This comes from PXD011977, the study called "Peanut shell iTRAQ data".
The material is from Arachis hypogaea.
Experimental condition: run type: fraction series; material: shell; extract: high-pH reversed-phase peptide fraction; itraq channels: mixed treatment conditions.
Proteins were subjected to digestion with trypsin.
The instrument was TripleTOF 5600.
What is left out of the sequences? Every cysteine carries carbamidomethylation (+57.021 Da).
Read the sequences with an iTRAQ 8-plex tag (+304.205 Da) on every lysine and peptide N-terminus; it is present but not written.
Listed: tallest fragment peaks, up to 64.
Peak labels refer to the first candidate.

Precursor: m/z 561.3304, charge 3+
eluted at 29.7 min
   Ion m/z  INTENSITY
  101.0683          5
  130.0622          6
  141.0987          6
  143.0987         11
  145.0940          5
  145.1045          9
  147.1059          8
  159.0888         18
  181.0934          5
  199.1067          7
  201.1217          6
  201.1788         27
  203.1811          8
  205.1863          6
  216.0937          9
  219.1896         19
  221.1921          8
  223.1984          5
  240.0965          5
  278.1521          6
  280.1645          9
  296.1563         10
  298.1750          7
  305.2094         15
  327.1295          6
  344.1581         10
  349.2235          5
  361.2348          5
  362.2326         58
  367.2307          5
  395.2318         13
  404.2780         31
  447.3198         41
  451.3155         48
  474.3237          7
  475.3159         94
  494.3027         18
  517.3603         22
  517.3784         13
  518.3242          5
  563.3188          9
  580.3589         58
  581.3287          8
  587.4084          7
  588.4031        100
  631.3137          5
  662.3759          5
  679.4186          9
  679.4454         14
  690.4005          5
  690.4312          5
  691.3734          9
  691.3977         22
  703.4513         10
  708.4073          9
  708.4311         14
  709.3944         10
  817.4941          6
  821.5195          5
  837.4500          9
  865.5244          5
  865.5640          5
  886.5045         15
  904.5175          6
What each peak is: [(159.09, "W immonium"), (305.21, "whole tag"), (404.28, "b1"), (451.32, "y1"), (517.36, "b2"), (580.36, "y2"), (679.42, "y3"), (703.45, "b3"), (817.49, "b4"), (865.52, "y5"), (886.50, "b5-H2O"), (904.52, "b5")]
Suggested sequence: VLWNSVVEK - strong
Matched intensity: 25%
Backbone bonds with an ion: 8 of 8
Protein: Thioredoxin reductase (Ahy_Scaffold1g107240, A0A444WV29)
Organism: Arachis hypogaea
Measured neutral mass: 1680.969 Da
Stretches of unproven order: none